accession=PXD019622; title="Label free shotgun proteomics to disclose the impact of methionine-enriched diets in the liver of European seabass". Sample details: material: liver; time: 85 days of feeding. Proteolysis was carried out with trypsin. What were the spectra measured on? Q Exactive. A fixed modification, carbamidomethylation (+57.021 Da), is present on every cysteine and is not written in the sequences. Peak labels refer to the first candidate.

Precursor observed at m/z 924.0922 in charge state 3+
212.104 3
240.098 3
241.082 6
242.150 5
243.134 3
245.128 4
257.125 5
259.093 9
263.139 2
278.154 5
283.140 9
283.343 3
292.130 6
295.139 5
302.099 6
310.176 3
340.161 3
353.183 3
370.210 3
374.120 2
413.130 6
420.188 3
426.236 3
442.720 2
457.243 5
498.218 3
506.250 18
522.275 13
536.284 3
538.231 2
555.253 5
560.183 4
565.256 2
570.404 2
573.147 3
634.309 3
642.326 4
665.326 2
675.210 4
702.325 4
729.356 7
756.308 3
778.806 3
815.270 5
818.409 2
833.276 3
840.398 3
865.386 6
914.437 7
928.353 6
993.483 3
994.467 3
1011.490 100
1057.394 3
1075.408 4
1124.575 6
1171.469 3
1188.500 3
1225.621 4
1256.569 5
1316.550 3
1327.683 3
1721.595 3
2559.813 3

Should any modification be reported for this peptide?
No, none.

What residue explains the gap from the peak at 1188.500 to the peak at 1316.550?
The interval measures 128.050 and matches glutamine (Q), residue mass 128.059.

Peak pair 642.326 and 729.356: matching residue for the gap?
The distance between the peaks is 87.030, which fits the residue mass of serine (S), 87.032.

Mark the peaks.
| m/z | ion |
|---|---|
| 310.176 | y2 |
| 457.243 | y3 |
| 642.326 | y5 |
| 729.356 | y6 |
| 914.437 | y8 |
| 1011.490 | y9 |
| 506.250 | y9 2+ |
| 1124.575 | y10 |
| 1225.621 | y11 |
| 302.099 | b3 |
| 560.183 | b5 |
| 675.210 | b6 |
| 833.276 | b8 |
| 1075.408 | b10 |
| 1188.500 | b11 |
| 1316.550 | b12 |
| 993.483 | y9-H2O |
| 994.467 | y9-NH3 |
| 413.130 | b4-H2O |
| 815.270 | b8-H2O |
| 928.353 | b9-H2O |
| 1057.394 | b10-H2O |
| 241.082 | internal EE-H2O |
| 242.150 | internal LQ |
| 243.134 | internal LE |
| 257.125 | internal QQ |
| 259.093 | internal EE |
| 283.140 | internal PGQ |
| 370.210 | internal LQQ |
| 374.120 | internal DEE |
| 420.188 | internal SGQF |
| 555.253 | internal PGQSGQ |

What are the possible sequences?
{"GDEEEDGTLELQQTTIPGQSGQFYK": 0.99}

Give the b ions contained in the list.
b3, b5, b6, b8, b10, b11 and b12.

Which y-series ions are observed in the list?
y2, y3, y5, y6, y8, y9, y10 and y11.

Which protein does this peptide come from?
Dolichyl-diphosphooligosaccharide--protein glycosyltransferase subunit 1 (rpn1, A0A8C4HS16), residues 87 to 111.

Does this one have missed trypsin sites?
Zero.